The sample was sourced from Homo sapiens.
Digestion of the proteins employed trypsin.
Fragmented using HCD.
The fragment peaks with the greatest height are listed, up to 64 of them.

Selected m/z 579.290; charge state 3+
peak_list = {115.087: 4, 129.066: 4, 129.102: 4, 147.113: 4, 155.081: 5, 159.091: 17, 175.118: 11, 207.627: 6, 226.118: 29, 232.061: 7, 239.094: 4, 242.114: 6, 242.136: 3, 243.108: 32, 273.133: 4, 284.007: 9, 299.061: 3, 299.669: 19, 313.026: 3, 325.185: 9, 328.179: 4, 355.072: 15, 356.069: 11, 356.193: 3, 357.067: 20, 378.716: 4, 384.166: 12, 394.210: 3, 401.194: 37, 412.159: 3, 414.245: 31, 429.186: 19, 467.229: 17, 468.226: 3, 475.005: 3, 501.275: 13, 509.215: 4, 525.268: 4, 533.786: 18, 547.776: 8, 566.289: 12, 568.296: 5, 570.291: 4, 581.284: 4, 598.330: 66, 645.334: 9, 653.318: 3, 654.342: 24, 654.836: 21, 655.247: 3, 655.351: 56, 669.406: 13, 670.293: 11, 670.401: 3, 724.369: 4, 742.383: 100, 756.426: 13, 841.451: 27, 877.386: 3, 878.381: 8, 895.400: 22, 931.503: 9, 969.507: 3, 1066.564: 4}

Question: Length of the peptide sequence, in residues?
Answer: A total of 18 residues.

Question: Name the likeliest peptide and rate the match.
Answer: AGNWPGSPQVSGPSPAAR
Match probability: 99%

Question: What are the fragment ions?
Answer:
- 129.066: b2
- 155.081: int. PG
- 159.091: Imm-W
- 175.118: y1
- 207.627: y4++
- 226.118: int. PQ
- 242.114: int. PGS
- 242.136: y5-H2O++
- 243.108: b3
- 299.669: y6++
- 325.185: int. PQV
- 328.179: y7++
- 401.194: a4
- 412.159: b4-NH3
- 414.245: y4
- 429.186: b4
- 501.275: y5
- 509.215: b5-NH3
- 525.268: y11-NH3++
- 533.786: y11++
- 566.289: int. PGSPQV
- 568.296: y12-H2O++
- 598.330: y6
- 645.334: y14-H2O++
- 654.342: y14++
- 655.351: y7
- 670.293: b7
- 724.369: y8-H2O
- 742.383: y8
- 841.451: y9
- 877.386: b9-H2O
- 878.381: b9-NH3
- 895.400: b9
- 969.507: y10
- 1066.564: y11

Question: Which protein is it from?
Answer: Mediator of RNA polymerase II transcription subunit 14 (MED14, O60244), residues 1106 to 1123.

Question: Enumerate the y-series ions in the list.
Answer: y1, y4, y5, y6, y7, y8, y9, y10, y11 and y14.